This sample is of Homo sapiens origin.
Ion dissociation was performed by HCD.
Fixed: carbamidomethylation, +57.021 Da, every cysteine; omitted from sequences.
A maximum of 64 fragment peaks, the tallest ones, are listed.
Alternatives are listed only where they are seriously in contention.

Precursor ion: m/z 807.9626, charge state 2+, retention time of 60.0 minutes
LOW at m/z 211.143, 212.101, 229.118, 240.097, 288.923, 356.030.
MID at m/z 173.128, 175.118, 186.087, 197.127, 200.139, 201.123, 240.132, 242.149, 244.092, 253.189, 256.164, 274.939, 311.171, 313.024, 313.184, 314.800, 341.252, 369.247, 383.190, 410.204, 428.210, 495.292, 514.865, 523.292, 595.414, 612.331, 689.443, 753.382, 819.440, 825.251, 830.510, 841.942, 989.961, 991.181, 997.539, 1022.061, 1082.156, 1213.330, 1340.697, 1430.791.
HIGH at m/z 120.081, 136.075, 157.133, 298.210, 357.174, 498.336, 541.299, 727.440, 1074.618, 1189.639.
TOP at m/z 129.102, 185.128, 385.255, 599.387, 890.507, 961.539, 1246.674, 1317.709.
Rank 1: LALAGDLAYQTLPLR, probability 0.99
Chemical formula: C74H123N19O21 | Calculated monoisotopic mass: 1613.9141 Da | Precursor mass error: -2.1 ppm | Share of listed intensity explained: 74% | Bond coverage: 12 of 14 | Precursor neutral mass: 1613.911 Da | Order not fixed by the main ion series: L1-A2, P13-L14
Ion assignments: 136.075 [immonium Y], 157.133 [a2], 175.118 [y1], 185.128 [b2], 201.123 [int. DL-28], 211.143 [int. LP], 229.118 [int. DL], 242.149 [int. LAG], 244.092 [int. AGD], 256.164 [int. ALA], 298.210 [b3], 313.184 [int. ALAG], 341.252 [a4], 357.174 [int. LAGD], 369.247 [b4], 385.255 [y3], 498.336 [y4], 523.292 [b6-18], 541.299 [b6], 599.387 [y5], 727.440 [y6], 890.507 [y7], 961.539 [y8], 1074.618 [y9], 1189.639 [y10], 1246.674 [y11], 1317.709 [y12], 1430.791 [y13]